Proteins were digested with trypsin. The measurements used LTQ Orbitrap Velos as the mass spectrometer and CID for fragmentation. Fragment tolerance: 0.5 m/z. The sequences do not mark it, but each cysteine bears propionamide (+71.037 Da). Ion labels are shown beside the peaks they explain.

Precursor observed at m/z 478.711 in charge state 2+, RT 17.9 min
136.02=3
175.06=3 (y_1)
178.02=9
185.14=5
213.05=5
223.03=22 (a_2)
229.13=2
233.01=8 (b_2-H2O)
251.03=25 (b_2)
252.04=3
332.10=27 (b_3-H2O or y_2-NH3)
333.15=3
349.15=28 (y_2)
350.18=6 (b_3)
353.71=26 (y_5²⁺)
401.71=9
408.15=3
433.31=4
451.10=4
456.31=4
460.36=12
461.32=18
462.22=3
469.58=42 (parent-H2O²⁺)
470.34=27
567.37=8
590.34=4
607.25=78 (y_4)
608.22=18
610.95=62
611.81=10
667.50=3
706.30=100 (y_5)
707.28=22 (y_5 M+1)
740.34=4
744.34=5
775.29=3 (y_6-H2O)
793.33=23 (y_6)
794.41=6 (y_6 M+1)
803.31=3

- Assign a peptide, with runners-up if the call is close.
  YSVEECR
Estimated probability: 99%

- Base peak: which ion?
  It is y_5 at m/z 706.30: the last 5 residues (VEECR), charge 1+.

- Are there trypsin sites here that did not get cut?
  No missed sites.

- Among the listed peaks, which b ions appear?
  b2 and b3.